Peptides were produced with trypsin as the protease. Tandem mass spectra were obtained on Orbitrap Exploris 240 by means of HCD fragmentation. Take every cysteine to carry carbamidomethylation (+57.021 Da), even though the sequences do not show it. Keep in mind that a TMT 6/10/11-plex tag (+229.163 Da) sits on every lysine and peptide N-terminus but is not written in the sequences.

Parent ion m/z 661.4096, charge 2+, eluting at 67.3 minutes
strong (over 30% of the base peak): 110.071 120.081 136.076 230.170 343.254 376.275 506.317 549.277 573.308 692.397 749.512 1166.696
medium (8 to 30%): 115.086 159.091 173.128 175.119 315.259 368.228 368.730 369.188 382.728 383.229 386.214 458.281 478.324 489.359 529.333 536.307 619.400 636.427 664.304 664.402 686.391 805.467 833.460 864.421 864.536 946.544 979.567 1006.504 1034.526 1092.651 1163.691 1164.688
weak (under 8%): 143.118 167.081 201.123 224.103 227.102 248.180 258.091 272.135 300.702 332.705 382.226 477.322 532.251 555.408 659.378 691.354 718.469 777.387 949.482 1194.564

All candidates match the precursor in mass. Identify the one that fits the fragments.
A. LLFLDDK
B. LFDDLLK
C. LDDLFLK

C. Count of matched b and y ions: 4 for A, 6 for B and 12 for C.

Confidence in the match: very high
Fragment assignments:
intact tag	230.170
b3	573.308
y1	376.275
b1	343.254
imm F	120.081
y4	749.512
b5	833.460
b2	458.281
b4	686.391
a1	315.259
y2	489.359
y3	636.427
b6	946.544
y5	864.536
y6	979.567
a5	805.467
y3-NH3	619.400
Probable co-eluting peptide: IYWPCGLSIDYPNR [z=3] - y1 175.119, y3 386.214, b2 506.317, y4 549.277, y5 664.304, b3 692.397, y6 777.387, y7 864.421, b5 949.482, b6 1006.504, y9 1034.526, y10 1194.564